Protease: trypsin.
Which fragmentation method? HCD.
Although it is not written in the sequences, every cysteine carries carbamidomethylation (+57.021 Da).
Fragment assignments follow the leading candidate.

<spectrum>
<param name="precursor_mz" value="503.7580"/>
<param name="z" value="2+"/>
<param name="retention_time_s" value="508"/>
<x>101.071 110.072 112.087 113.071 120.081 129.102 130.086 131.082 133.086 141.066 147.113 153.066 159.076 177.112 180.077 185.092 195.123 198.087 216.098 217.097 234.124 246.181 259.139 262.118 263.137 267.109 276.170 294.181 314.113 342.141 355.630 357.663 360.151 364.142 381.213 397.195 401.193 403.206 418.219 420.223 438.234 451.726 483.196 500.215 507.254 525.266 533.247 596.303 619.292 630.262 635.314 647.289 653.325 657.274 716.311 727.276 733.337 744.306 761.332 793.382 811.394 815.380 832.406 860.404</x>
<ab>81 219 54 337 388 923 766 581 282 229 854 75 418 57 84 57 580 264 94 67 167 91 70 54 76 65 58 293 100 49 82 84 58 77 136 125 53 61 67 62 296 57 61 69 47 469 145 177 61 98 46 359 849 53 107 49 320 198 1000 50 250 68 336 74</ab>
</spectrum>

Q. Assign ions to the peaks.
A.
m/z 112.087: imm R-NH3
m/z 120.081: imm F
m/z 129.102: y1-H2O
m/z 130.086: y1-NH3
m/z 147.113: y1
m/z 234.124: a2
m/z 246.181: y2
m/z 262.118: b2
m/z 401.193: b3-NH3
m/z 418.219: b3
m/z 533.247: b4
m/z 619.292: a5
m/z 630.262: b5-NH3
m/z 647.289: b5
m/z 733.337: a6
m/z 744.306: b6-NH3
m/z 761.332: b6
m/z 832.406: a7
m/z 860.404: b7

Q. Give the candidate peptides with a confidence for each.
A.
- NFRDNNVK, probability 0.99

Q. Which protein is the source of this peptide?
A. Stromal interaction molecule 2 (Stim2, P83093), residues 157 to 164.

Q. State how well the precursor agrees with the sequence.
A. The mass error is +2.2 ppm, as the calculated m/z is 503.7569.